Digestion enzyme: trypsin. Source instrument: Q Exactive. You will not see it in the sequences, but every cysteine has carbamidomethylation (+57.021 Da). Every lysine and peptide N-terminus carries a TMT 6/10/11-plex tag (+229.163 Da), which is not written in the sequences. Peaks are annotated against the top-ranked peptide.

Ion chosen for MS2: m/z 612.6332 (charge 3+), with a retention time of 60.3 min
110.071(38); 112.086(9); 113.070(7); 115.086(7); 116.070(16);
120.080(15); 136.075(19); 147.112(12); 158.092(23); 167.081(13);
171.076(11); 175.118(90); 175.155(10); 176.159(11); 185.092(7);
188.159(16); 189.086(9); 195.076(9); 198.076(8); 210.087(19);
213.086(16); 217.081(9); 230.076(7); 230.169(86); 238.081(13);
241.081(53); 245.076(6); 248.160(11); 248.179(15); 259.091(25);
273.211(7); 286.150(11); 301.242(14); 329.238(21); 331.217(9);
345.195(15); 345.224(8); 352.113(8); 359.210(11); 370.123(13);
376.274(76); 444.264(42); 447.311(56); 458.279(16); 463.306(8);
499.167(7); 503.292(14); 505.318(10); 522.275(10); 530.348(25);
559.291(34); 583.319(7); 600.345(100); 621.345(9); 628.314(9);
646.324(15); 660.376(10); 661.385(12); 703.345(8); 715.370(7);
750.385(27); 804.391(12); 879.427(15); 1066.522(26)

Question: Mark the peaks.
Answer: y1+ +R (175.118) | y4+ +SLQ (503.292) | y5+ +P (600.345) | y6+ +D (715.370) | b1+ +V (329.238) | b2+ +N(deam) (444.264) | b3+ +N(deam) (559.291) | b4+ +S (646.324) | b6+ +TG (804.391) | y1-NH3+ (158.092) | y2-NH3+ (286.150) | y5-NH3+ (583.319) | b4-H2O+ (628.314) | a1+ (301.242) | immonium R-NH3 (112.086) | whole tag (230.169)

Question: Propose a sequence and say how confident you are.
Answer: VN(deam)N(deam)STGTSEDPSLQR (confidence 99%)

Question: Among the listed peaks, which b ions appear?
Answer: b1, b2, b3, b4 and b6.

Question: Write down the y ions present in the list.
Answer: y1, y4, y5 and y6.

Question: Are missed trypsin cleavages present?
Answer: There are none.